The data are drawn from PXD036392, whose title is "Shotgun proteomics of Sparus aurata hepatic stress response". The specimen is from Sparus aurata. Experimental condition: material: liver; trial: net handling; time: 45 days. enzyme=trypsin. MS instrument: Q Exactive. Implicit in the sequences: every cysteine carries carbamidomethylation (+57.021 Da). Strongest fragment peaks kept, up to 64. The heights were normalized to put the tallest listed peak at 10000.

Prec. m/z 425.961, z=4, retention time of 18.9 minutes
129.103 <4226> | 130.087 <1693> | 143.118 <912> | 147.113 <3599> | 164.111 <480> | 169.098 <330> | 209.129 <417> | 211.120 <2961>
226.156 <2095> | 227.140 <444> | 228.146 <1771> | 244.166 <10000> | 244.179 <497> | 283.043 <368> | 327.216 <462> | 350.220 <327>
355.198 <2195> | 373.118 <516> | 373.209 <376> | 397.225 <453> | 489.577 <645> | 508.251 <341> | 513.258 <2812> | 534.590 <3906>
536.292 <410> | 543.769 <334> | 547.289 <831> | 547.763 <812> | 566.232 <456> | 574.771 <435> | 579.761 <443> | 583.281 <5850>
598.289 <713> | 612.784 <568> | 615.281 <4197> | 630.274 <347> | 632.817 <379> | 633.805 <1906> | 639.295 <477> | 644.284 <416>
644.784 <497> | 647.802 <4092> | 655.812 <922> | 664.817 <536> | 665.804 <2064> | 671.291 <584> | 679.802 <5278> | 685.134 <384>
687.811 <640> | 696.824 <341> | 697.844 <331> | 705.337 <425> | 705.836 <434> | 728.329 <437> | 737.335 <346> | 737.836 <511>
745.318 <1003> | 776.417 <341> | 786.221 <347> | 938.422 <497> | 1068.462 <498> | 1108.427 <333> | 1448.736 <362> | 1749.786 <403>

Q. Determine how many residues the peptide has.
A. Length: 14 residues.

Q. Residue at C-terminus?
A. That is lysine (K).

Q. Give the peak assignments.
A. [(147.113, "y1+ +K"), (244.166, "y2+ +P"), (373.209, "y3+ +E"), (745.318, "y6+ +PCD"), (687.811, "y11++"), (534.590, "y13+++ +AR"), (327.216, "b3+ +VAR"), (164.111, "b3++"), (664.817, "b11++"), (129.103, "y1-H2O+"), (130.087, "y1-NH3+"), (226.156, "y2-H2O+"), (227.140, "y2-NH3+"), (355.198, "y3-H2O+"), (630.274, "y10-H2O++"), (598.289, "b10-H2O++"), (655.812, "b11-H2O++"), (143.118, "a2+"), (373.118, "internal-PCD")]

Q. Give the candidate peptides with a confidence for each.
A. VARPM[Oxidation]QTRPCDEPK, probability 99%

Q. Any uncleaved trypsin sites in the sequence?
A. None present.

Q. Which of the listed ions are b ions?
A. b3 and b11.

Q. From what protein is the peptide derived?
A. Flavin-containing monooxygenase (LOC115591440, A0A671V279), residues 495 to 508.